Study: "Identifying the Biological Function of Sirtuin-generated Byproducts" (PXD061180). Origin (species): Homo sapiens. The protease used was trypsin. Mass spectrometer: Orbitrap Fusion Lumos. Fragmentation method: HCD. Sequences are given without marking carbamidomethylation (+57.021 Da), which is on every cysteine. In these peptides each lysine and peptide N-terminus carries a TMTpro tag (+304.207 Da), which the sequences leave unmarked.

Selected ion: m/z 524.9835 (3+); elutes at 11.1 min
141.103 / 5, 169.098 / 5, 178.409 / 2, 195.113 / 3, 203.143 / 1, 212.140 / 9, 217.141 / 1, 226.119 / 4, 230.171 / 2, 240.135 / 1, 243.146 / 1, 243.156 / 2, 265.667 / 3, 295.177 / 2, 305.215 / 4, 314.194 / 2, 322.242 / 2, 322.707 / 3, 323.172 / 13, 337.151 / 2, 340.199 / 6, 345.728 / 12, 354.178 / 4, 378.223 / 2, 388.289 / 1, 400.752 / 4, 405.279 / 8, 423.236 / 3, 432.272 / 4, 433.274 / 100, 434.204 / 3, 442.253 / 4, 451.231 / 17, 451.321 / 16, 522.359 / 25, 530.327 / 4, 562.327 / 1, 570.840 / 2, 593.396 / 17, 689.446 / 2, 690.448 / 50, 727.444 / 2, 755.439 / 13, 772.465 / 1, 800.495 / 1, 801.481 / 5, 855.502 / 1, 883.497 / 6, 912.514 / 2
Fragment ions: 451.321 [y1+ +K] | 522.359 [y2+ +A] | 593.396 [y3+ +A] | 690.448 [y4+ +P] | 345.728 [y4++] | 570.840 [y8++] | 433.274 [b1+ +Q] | 530.327 [b2+ +P] | 755.439 [b4+ +PQ] | 883.497 [b5+ +Q] | 801.481 [y5-NH3+] | 562.327 [y8-NH3++] | 405.279 [a1+] | 727.444 [a4+] | 855.502 [a5+] | 141.103 [internal PA-CO] | 169.098 [internal PA] | 195.113 [internal PP] | 226.119 [internal PQ] | 240.135 [internal PAA] | 323.172 [internal PPQ] | 354.178 [internal PQQ] | 451.231 [internal PPQQ] | 305.215 [intact tag]
Ranked matches:
1) QPPQQPAAK (confidence 99%)
PTMs: only the fixed ones | Chemical formula: C58[13C]14H119N15[15N]4O19 | Precursor mass error: +0.4 ppm | Intensity explained: 83% | Cleavages seen: 7 of 8 | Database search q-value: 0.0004 | From protein: Coiled-coil domain-containing protein 86 (CCDC86, Q9H6F5) | Protein's organism: Homo sapiens | Order not fixed by the main ion series: P3-Q4